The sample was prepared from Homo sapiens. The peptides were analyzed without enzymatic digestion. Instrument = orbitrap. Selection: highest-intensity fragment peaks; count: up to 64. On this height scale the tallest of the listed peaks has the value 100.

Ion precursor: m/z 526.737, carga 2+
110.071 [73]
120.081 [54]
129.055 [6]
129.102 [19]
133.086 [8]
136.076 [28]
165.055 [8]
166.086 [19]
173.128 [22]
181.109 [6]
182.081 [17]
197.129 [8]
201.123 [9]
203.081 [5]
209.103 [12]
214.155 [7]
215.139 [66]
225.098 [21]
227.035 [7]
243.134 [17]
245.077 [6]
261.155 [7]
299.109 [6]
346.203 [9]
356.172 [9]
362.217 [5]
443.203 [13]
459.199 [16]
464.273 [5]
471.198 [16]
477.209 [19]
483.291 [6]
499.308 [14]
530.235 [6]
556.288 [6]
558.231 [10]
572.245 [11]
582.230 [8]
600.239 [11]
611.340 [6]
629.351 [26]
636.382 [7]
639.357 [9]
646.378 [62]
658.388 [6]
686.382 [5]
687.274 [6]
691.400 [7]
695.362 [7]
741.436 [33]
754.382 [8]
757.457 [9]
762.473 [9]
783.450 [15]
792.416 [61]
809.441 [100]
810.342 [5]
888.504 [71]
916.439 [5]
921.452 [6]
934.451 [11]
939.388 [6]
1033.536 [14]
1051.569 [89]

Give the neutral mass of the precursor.
The value is 1051.459 Da, the product of (m/z − 1.00728) and 2.

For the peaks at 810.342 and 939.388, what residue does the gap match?
For a gap of 129.046, the match is glutamate (E), with residue mass 129.043.

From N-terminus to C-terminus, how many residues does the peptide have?
Residues: 9.

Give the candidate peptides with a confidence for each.
IEDFAHSSF
Conf.: 99%
Runners-up: none

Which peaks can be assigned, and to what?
[(110.07, "imm. H"), (215.14, "a2"), (120.08, "imm. F"), (166.09, "y1"), (477.21, "y4"), (243.13, "b2"), (471.20, "internal DFAH"), (459.20, "y4-H2O"), (443.20, "internal FAHS"), (356.17, "internal FAH"), (530.24, "y5-H2O"), (939.39, "y8"), (810.34, "y7")]

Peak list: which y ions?
y1, y4, y7 and y8.